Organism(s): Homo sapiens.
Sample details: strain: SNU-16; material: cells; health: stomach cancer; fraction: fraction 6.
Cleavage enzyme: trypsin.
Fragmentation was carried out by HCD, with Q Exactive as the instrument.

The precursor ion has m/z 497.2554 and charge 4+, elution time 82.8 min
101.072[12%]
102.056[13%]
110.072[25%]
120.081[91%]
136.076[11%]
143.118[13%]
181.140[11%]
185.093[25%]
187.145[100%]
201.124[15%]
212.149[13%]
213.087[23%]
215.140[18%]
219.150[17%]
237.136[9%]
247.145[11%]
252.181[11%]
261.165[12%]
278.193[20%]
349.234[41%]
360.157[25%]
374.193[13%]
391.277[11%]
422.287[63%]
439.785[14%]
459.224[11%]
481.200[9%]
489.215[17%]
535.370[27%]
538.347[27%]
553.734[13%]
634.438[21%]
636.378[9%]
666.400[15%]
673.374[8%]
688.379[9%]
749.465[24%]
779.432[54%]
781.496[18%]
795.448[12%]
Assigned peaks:
imm Q: 101.072
imm E: 102.056
imm H: 110.072
imm F: 120.081
imm Y: 136.076
y1: 181.140
b2: 237.136
y2-NH3: 261.165
y2: 278.193
b3: 374.193
y3: 391.277
b8++: 489.215
y4: 538.347
b9++: 553.734
y5: 666.400
Peptide call: VHHPDYNNELTQFLPR(+6) (99%)
Mods: a heavy SILAC label on R16
Monoisotopic mass: 1984.9851 Da
Intensity explained: 34%
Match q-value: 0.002
Protein match: PDZ domain-containing protein 11 (PDZD11, Q5EBL8)
Species: Homo sapiens
Precursor neutral mass: 1984.992 Da